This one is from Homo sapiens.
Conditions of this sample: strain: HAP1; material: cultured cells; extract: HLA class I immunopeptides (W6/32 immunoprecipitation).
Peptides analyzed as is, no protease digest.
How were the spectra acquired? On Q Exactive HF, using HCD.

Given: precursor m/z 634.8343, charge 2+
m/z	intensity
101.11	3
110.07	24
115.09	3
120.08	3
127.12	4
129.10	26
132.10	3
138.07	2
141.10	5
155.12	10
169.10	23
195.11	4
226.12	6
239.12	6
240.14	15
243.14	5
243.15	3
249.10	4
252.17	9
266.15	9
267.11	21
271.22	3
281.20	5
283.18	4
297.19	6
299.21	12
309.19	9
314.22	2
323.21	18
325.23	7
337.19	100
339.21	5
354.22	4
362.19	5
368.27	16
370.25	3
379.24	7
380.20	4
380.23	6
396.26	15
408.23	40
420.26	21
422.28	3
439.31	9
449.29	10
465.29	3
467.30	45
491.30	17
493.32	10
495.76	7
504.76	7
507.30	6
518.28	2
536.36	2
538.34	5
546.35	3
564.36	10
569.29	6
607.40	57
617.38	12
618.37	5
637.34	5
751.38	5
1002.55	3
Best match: HELSGLNKEEL
Est. probability: 99%
Close rivals: none found
Elemental formula: C54H89N15O20
Calculated monoisotopic mass: 1267.6408 Da
Precursor error: +10.4 ppm
Source protein: Zinc finger CCCH-type antiviral protein 1 (ZC3HAV1, Q7Z2W4)
Position in protein: 124-134
Species: Homo sapiens
Residues whose order the peaks leave open: H1-E2, S4-L6, K8-E9
Fragment matches:
101.11	3	imm K
110.07	24	imm H
115.09	3	?
120.08	3	?
127.12	4	?
129.10	26	?
132.10	3	y1
138.07	2	?
141.10	5	?
155.12	10	?
169.10	23	?
195.11	4	?
226.12	6	?
239.12	6	a2
240.14	15	?
243.14	5	y2-H2O
243.15	3	?
249.10	4	b2-H2O
252.17	9	?
266.15	9	?
267.11	21	b2
271.22	3	?
281.20	5	?
283.18	4	?
297.19	6	?
299.21	12	?
309.19	9	?
314.22	2	?
323.21	18	?
325.23	7	?
337.19	100	?
339.21	5	?
354.22	4	?
362.19	5	b3-H2O
368.27	16	?
370.25	3	?
379.24	7	?
380.20	4	b3
380.23	6	?
396.26	15	?
408.23	40	?
420.26	21	?
422.28	3	?
439.31	9	?
449.29	10	?
465.29	3	?
467.30	45	?
491.30	17	?
493.32	10	?
495.76	7	b9-H2O(2+)
504.76	7	b9(2+)
507.30	6	?
518.28	2	y4
536.36	2	?
538.34	5	?
546.35	3	?
564.36	10	?
569.29	6	b10(2+)
607.40	57	?
617.38	12	?
618.37	5	?
637.34	5	b6
751.38	5	b7
1002.55	3	y9